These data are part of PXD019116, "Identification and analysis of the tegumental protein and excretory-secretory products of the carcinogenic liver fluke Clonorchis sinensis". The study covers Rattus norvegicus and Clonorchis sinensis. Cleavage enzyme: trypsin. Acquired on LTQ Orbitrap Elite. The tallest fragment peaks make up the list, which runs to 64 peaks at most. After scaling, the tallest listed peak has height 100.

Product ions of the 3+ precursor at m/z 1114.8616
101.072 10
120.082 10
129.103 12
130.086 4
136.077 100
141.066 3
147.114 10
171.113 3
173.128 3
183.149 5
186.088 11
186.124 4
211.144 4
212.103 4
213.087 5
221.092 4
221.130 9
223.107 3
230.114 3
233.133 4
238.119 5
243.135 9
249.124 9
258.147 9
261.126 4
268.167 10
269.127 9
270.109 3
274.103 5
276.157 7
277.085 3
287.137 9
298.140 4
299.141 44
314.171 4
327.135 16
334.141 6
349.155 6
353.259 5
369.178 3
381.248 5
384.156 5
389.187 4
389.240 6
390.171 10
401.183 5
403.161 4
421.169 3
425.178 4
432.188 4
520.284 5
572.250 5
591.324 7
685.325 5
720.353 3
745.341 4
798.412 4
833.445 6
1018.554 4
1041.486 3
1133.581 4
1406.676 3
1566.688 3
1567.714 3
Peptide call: YYGQTFADSILEM(+15.99)LQC(+57.02)ASDDGKLEAMLEK
Est. probability: 0.90
Formula: C144H224N34O51S3
Theoretical neutral mass: 3341.5142 Da
Mass error: +14.6 ppm
Matched intensity: 78%
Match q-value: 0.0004
Protein: Myoglobin (CLF_111409, G7YUT9)
Observed mass: 3341.563 Da
Matched peaks: 147.114 [y1 +K], 276.157 [y2 +E], 389.240 [y3 +L], 520.284 [y4 +M], 591.324 [y5 +A], 720.353 [y6 +E], 833.445 [y7 +L], 1018.554 [y9 +GK], 1133.581 [y10 +D], 1406.676 [y13 +ASD], 1566.688 [y14 +C(+57.02)], 327.135 [b2 +YY], 384.156 [b3 +G], 129.103 [y1-H2O], 130.086 [y1-NH3], 258.147 [y2-H2O], 299.141 [a2], 186.088 [GQ internal], 186.124 [GK internal], 212.103 [QT-H2O internal], 221.092 [YG internal], 221.130 [TF-CO internal], 230.114 [QT internal], 233.133 [M(+15.99)L-CO internal], 243.135 [LE internal], 249.124 [TF internal], 261.126 [M(+15.99)L internal], 269.127 [GQT-H2O internal], 274.103 [ADS internal], 277.085 [EM(+15.99) internal], 287.137 [GQT internal], 314.171 [LEA internal], 334.141 [FAD internal], 389.187 [M(+15.99)LQ internal], 390.171 [LEM(+15.99) internal], 421.169 [FADS internal], 101.072 [imm. Q], 120.082 [imm. F], 136.077 [imm. Y]